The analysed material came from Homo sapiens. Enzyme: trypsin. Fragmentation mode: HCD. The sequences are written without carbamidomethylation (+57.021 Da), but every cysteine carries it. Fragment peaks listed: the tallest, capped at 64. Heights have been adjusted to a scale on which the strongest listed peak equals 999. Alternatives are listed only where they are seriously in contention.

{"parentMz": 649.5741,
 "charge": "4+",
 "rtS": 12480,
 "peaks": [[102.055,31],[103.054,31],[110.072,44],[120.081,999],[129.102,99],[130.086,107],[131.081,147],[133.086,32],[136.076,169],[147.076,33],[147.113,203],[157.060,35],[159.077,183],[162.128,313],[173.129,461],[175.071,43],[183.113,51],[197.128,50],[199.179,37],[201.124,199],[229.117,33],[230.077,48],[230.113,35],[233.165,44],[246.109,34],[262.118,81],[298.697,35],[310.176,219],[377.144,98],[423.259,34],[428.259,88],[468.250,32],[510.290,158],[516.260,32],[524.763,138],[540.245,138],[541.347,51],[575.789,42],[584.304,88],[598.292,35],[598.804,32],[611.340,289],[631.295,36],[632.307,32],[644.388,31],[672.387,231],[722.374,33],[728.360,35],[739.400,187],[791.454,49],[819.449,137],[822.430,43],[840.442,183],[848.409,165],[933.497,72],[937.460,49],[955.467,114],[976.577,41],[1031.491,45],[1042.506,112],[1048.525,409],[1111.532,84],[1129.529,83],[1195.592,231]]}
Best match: SLARLMFNDFLSASSDTQTSLYK
Confidence in the match: confident
Competing matches: none
Modifications: none | Formula: C114H179N29O38S | Calculated monoisotopic mass: 2594.2687 Da | Intensity explained: 83% | Source protein: Hydroxymethylglutaryl-CoA synthase, mitochondrial (HMGCS2, P54868) | Residues: 311-333 | Measured neutral mass: 2594.267 Da | Residues the ladder does not order: S1-L2, A3-R4, L11-A13
Annotated peaks: 120.081 (imm. F) | 173.129 (a2) | 1048.525 (b9) | 611.340 (y5) | 672.387 (b6) | 1195.592 (b10) | 310.176 (y2) | 147.113 (y1) | 201.124 (b2) | 739.400 (y6) | 159.077 (internal-SA) | 840.442 (y7) | 136.076 (imm. Y) | 510.290 (y4) | 131.081 (internal-SA-CO) | 524.763 (b9 2+) | 819.449 (b7) | 955.467 (y8) | 1042.506 (y9) | 130.086 (y1-NH3) | 129.102 (y1-H2O) | 377.144 (internal-FND) | 428.259 (b4) | 1111.532 (y10-H2O) | 1129.529 (y10) | 262.118 (internal-FN) | 933.497 (b8) | 183.113 (b2-H2O) | 541.347 (b5) | 937.460 (y8-H2O) | 791.454 (a7) | 230.077 (internal-ND) | 1031.491 (b9-NH3) | 175.071 (internal-SS) | 822.430 (y7-H2O) | 598.292 (b10 2+) | 230.113 (internal-TQ) | 157.060 (internal-SS-H2O) | 246.109 (internal-SAS) | 423.259 (y3) | 147.076 (y2-NH3 2+) | 722.374 (y6-NH3) | 516.260 (b9-NH3 2+) | 644.388 (a6)